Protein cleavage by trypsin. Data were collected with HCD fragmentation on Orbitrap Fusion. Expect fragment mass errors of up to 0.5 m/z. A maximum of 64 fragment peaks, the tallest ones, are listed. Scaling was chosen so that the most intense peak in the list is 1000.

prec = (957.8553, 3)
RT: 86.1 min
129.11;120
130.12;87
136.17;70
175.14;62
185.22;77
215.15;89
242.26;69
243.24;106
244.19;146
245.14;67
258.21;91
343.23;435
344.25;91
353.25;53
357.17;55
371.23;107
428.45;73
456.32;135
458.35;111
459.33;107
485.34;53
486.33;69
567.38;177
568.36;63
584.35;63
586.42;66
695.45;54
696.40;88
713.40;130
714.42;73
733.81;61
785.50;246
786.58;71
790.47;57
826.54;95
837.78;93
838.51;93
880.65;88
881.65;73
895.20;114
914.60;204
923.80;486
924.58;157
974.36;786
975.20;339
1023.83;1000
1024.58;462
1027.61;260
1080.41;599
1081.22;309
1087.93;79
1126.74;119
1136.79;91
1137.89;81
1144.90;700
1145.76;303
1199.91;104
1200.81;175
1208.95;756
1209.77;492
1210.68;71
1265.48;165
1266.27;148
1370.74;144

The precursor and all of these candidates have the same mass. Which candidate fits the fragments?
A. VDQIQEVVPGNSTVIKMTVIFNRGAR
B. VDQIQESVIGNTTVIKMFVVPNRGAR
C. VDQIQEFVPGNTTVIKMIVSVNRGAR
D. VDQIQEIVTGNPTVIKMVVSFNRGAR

Answer D: VDQIQEIVTGNPTVIKMVVSFNRGAR.

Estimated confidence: very high
Fragment matches: 175.14 y1 | 1136.79 y10 | 895.20 y16 2+ | 923.80 y17 2+ | 974.36 y18 2+ | 1023.83 y19 2+ | 1080.41 y20 2+ | 1144.90 y21 2+ | 1208.95 y22 2+ | 1265.48 y23 2+ | 215.15 b2 | 343.23 b3 | 456.32 b4 | 584.35 b5 | 713.40 b6 | 826.54 b7 | 790.47 y7-NH3 | 914.60 y17-H2O 2+ | 1199.91 y22-H2O 2+ | 567.38 b5-NH3 | 695.45 b6-H2O | 696.40 b6-NH3 | 428.45 a4 | 568.36 b5-NH3 M+1 | 714.42 b6 M+1 | 1137.89 y10 M+1